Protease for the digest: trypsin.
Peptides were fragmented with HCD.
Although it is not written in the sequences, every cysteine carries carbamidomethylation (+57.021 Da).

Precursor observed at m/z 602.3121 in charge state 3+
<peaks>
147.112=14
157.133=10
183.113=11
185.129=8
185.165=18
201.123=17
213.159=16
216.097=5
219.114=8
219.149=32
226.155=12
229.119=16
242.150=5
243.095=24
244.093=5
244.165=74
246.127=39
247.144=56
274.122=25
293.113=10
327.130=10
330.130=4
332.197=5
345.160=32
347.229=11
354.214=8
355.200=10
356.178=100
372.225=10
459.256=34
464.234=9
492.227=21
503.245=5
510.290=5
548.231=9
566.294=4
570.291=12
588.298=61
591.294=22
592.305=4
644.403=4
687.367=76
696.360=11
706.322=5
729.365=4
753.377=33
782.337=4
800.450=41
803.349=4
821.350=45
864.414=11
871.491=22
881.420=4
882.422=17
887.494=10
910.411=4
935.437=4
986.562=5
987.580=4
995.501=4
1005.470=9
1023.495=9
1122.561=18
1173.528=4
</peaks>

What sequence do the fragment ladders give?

The precursor, m/z 602.3121 with charge state 3+, has neutral mass 1803.914 Da.

y series, read from the C-terminus, starting from water plus a proton (19.018):
y1 147.112: +128.094 = K
y2 244.165: +97.053 = P
y3 372.225: +128.060 = Q
y4 459.256: +87.031 = S
y5 588.298: +129.042 = E
y6 687.367: +99.069 = V
y7 800.450: +113.083 = L/I
y8 871.491: +71.041 = A
From the final y ion to the whole peptide (MH+): 933.43 = residues not identified by this step

b series, read from the N-terminus, starting from a proton (1.007):
b2 274.122: +273.115 = perhaps C(+57.02) + L/I, or S + W (order unknown)
b3 345.160: +71.038 = A
b4 492.227: +147.067 = F
b5 591.294: +99.067 = V
b6 706.322: +115.028 = D
b7 821.350: +115.028 = D
b9 1005.470: +184.120 = perhaps A + L/I (order unknown)

b 821.350 plus y 871.491 differs from the neutral mass plus two protons by 113.09 = L/I

That gives [273.115 Da]AFVDDLALVESQPK; these steps do not settle the rest. L is written for L/I.

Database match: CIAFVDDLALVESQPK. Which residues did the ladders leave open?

273.115 = C[Carbamidomethyl]I (calculated 273.115)
The peptide's calculated mass is 1803.908 Da.

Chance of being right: 99%
Annotated peaks: [(147.112, "y1"), (244.165, "y2"), (372.225, "y3"), (459.256, "y4"), (588.298, "y5"), (687.367, "y6"), (800.450, "y7"), (871.491, "y8"), (274.122, "b2"), (345.160, "b3"), (492.227, "b4"), (591.294, "b5"), (706.322, "b6"), (821.350, "b7"), (1005.470, "b9"), (226.155, "y2-H2O"), (354.214, "y3-H2O"), (355.200, "y3-NH3"), (570.291, "y5-H2O"), (246.127, "a2"), (464.234, "a4"), (157.133, "int IA-CO"), (185.129, "int IA"), (185.165, "int LV-CO"), (201.123, "int DL-CO"), (213.159, "int LV"), (216.097, "int SQ"), (219.114, "int AF"), (219.149, "int FV-CO"), (229.119, "int DL"), (247.144, "int FV"), (330.130, "int VDD"), (332.197, "int IAF")]